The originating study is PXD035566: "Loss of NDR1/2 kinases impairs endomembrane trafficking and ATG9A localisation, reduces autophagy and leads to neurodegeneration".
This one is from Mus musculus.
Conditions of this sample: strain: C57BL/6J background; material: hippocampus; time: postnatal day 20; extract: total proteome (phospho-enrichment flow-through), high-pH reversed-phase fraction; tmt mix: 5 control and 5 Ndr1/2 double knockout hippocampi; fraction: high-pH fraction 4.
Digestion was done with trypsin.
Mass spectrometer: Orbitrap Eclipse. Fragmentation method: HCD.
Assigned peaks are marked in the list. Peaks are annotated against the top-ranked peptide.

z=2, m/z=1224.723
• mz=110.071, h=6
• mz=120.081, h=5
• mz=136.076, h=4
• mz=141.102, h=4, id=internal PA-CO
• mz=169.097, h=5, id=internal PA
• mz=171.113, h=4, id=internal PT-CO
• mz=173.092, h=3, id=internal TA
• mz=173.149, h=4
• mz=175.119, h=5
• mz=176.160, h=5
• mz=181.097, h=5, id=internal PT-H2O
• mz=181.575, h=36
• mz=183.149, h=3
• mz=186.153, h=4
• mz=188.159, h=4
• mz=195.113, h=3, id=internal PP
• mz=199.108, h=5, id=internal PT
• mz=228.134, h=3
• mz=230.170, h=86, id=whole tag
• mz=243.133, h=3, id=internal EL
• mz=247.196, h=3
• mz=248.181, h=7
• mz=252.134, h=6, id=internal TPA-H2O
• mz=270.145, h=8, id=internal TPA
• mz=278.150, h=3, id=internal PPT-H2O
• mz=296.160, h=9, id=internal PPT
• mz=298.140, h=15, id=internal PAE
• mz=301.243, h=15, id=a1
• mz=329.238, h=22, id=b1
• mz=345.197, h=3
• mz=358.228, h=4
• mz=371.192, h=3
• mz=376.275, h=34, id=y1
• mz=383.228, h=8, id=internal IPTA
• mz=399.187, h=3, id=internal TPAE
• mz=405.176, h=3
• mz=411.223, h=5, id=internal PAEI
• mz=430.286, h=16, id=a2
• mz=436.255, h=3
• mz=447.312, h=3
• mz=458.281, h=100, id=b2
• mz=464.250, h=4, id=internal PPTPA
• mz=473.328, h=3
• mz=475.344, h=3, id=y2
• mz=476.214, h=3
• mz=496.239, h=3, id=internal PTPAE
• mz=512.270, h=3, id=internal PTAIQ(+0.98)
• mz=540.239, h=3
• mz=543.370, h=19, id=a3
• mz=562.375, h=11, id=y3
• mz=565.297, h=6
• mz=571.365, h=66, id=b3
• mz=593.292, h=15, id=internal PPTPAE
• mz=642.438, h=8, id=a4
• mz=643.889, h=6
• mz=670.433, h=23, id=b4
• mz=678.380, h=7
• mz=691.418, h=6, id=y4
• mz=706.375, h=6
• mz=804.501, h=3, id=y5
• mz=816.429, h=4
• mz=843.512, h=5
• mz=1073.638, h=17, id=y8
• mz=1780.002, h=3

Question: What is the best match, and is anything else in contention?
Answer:
1. (+229.16)-VELVPPTPAEIPTAIQ(+0.98)SVK(+229.16)	very high, 99%

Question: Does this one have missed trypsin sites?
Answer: No missed sites.